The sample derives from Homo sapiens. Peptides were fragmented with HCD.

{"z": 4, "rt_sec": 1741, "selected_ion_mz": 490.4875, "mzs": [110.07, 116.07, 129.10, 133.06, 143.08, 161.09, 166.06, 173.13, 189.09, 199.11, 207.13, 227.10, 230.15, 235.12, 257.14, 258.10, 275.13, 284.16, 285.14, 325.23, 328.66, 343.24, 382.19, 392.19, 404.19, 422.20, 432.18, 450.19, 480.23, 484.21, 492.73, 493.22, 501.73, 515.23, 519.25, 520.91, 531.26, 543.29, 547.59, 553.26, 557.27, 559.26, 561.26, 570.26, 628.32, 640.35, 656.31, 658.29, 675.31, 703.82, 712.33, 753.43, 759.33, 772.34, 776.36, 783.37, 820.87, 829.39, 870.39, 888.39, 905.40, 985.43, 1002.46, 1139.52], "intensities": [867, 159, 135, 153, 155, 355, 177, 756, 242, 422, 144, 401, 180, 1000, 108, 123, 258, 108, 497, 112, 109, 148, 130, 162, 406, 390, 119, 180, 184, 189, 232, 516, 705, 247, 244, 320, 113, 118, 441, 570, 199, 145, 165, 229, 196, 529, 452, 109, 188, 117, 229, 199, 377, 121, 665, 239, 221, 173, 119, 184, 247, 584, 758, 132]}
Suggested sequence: TSLPHFHHPETSRPDSN, probability 99%
Chemical formula: C84H123N27O28; Calculated mass: 1957.9031 Da; Error: +9.1 ppm; Explained intensity: 70%; Bonds covered: 11 of 16; From protein: Dematin (DMTN, Q08495); Residues: 123-139; Taxon: Homo sapiens; Precursor neutral mass: 1957.921 Da; Stretches of unproven order: T1-S2, F6-H7, S12-R13, P14-S16
Annotation: 133.06 [y1+], 432.18 [y4+], 675.31 [y6+], 776.36 [y7+], 905.40 [y8+], 1002.46 [y9+], 501.73 [y9++], 1139.52 [y10+], 570.26 [y10++], 712.33 [y12++], 520.91 [y13+++], 829.39 [y14++], 553.26 [y14+++], 189.09 [b2+], 658.29 [y6-NH3+], 759.33 [y7-NH3+], 888.39 [y8-NH3+], 985.43 [y9-NH3+], 492.73 [y9-H2O++], 493.22 [y9-NH3++], 561.26 [y10-H2O++], 703.82 [y12-NH3++], 772.34 [y13-NH3++], 820.87 [y14-NH3++], 284.16 [b3-H2O+], 161.09 [a2+], 199.11 [internal PE-CO], 207.13 [internal PH-CO], 227.10 [internal PE], 235.12 [internal PH], 257.14 [internal HF-CO], 275.13 [internal HH], 285.14 [internal HF], 382.19 [internal PHF], 422.20 [internal HFH], 519.25 [internal PHFH], 559.26 [internal HFHH], 656.31 [internal PHFHH], 110.07 [H immonium]